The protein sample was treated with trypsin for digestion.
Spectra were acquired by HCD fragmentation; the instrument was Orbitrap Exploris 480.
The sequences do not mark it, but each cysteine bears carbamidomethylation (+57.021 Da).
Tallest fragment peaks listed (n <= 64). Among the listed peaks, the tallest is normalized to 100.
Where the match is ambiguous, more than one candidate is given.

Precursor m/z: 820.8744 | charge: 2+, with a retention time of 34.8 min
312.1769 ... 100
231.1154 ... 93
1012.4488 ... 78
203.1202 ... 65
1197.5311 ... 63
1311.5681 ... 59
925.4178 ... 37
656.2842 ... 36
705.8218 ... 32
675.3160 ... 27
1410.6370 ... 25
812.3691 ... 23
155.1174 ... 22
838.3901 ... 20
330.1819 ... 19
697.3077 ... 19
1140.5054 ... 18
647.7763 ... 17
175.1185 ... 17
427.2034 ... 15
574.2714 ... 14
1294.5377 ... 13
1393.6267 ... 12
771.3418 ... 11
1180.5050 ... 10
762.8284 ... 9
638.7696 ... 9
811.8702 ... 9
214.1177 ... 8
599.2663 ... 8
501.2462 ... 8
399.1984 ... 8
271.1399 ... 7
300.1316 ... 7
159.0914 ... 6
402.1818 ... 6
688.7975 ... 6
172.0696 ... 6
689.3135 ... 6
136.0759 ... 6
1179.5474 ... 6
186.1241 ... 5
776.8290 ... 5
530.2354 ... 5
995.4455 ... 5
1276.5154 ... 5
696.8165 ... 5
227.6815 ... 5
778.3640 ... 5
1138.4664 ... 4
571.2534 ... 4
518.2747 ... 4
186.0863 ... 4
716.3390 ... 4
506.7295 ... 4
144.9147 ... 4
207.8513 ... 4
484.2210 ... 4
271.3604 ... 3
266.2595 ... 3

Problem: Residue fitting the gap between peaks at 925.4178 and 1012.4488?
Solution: The interval measures 87.0310 and matches serine (S), residue mass 87.0320.

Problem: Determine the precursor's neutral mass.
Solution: In daltons, 1639.734, from (m/z − 1.00728) × 2.

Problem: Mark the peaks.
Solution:
mz,ion
136.08,Y immonium
172.07,int. NG
175.12,y1
186.09,int. GQ
186.12,int. VN-CO
203.12,a2
214.12,int. VN
231.12,b2
271.14,int. VNG
300.13,int. NGQ
312.18,y2
330.18,b3
399.20,int. VNGQ
402.18,int. MVNG
427.20,y3
484.22,b5-NH3
501.25,b5
506.73,y8++
574.27,y4
599.27,y10++
647.78,y11-NH3++
656.28,y11++
675.32,y5
696.82,y12-H2O++
697.31,y12-NH3++
705.82,y12++
716.34,b7
762.83,y13-NH3++
771.34,y13++
811.87,precursor-H2O++
812.37,precursor-NH3++
838.39,y6
925.42,y7
1012.45,y8
1140.51,y9
1180.51,y10-NH3
1197.53,y10
1294.54,y11-NH3
1311.57,y11
1410.64,y12

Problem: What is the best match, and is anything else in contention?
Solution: {"VMVNGQSSYTFDHR": "firm, 99%"}

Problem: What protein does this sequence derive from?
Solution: Galectin-10 (CLC, Q05315), residues 102 to 115.

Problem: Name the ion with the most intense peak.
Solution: m/z 312.1769 is assigned as y2, that is, the last 2 residues (HR), charge 1+.